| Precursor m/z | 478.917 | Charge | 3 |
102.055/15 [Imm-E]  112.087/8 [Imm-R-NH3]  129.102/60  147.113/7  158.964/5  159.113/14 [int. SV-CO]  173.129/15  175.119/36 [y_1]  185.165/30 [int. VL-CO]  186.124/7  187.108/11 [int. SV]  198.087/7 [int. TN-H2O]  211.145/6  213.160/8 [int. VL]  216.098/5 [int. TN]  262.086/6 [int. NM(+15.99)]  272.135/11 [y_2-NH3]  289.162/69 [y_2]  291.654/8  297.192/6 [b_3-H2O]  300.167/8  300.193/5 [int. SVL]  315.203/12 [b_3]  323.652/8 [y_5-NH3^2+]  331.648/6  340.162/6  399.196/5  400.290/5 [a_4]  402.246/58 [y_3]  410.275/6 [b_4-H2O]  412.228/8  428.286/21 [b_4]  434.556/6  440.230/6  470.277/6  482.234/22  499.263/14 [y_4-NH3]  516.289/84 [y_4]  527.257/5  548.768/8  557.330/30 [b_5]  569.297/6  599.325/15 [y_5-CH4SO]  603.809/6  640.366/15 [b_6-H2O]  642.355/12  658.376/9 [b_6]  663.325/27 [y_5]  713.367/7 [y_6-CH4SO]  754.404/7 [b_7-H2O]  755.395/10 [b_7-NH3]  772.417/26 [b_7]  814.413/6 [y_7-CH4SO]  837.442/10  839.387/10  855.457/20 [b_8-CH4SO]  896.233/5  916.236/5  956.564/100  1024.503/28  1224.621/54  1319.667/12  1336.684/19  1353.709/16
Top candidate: KSVLETNM(+15.99)NLNR (99%)
PTMs: oxidation on M8
Calculated mass: 1433.7297 Da
Share of listed intensity explained: 56%
Species: Nitrososphaera viennensis
Measured neutral mass: 1433.729 Da

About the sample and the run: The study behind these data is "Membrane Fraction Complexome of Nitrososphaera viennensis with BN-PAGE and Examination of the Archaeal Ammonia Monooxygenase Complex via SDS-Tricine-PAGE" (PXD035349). Organism: Nitrososphaera viennensis EN76. Experimental condition: strain: EN76; material: membrane fraction; medium: freshwater medium with ammonium chloride and pyruvate; setting: continuous bioreactor culture; extract: n-dodecyl-beta-D-maltoside solubilised membrane proteins, gel bands. enzyme=trypsin. For these measurements the instrument was Q Exactive HF. Fragments with a clear isotope pattern were recalculated as singly charged ions.